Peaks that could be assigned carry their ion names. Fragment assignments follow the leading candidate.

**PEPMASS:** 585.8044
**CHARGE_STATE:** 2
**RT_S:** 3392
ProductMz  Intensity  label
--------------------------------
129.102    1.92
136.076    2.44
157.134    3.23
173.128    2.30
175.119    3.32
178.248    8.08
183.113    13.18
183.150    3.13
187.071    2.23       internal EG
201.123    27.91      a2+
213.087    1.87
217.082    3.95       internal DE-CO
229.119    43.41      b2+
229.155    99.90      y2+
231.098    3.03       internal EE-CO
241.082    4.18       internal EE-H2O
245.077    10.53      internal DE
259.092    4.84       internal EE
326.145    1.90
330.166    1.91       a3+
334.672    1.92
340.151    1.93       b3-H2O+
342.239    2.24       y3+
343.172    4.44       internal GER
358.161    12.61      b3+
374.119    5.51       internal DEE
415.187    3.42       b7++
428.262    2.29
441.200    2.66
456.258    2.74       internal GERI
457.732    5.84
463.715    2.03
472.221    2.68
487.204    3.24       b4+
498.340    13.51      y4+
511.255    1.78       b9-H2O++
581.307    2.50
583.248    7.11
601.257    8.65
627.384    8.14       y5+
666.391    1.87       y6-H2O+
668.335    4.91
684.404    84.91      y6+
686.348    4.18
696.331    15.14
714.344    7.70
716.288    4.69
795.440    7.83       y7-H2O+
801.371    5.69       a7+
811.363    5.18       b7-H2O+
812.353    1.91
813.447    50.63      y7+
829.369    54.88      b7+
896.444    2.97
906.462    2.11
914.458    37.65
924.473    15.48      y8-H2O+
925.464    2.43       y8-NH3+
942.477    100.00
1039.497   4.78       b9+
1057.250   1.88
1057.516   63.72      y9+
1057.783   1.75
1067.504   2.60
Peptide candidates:
1. LDEEGERIPL (almost certain)
Modified residues: none; Molecular formula: C50H83N13O19; Calculated mass: 1169.5928 Da; Bond coverage: 9 of 9; Termini: one end was not made by the enzyme; Order taken from the database: none

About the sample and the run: Organism(s): Moorella thermoacetica ATCC 39073. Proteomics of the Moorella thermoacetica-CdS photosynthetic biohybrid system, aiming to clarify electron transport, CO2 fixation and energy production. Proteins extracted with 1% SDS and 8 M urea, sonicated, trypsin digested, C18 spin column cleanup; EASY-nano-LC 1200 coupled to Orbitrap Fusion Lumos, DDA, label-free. Recorded for this sample: strain: ATCC 39073. Digestion protease: trypsin. Acquisition: HCD on Orbitrap Fusion Lumos.